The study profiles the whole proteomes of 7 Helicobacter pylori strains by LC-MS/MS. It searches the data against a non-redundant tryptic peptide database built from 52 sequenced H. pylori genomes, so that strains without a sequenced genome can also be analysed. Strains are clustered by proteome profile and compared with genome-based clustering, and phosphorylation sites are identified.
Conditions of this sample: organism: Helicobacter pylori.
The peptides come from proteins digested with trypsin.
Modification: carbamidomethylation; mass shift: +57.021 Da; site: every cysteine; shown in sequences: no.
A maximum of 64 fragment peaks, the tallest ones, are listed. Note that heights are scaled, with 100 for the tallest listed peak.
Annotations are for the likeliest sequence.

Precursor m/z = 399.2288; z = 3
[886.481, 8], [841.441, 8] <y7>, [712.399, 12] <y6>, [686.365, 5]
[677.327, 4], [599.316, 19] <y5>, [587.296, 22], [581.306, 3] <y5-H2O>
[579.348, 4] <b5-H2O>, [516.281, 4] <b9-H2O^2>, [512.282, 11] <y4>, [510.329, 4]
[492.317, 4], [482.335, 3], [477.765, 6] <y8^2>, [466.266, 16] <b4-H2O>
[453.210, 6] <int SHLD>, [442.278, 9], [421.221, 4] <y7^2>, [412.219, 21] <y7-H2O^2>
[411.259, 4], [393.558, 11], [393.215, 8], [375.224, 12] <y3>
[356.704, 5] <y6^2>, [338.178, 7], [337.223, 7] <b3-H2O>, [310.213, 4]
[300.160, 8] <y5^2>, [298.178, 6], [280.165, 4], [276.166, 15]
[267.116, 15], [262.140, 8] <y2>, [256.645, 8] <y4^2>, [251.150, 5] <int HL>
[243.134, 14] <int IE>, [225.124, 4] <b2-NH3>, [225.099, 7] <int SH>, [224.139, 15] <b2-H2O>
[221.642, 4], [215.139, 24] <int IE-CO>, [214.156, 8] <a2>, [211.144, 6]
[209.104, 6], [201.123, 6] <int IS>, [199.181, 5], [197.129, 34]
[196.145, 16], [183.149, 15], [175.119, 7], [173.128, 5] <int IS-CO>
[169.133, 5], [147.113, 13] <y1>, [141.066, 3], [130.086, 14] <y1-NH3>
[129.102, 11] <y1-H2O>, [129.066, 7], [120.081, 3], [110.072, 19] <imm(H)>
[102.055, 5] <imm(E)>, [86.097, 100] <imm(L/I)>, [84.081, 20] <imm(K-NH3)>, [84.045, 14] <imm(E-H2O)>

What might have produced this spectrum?
QLIEISHLDK
Reliability: almost certain, 99%
Also possible: nothing close

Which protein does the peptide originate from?
C4-type zinc ribbon domain-containing protein (AM496_05450, A0ABD4B5F1, Helicobacter pylori), residues 7 to 16 (other genes whose proteins hold it: 38).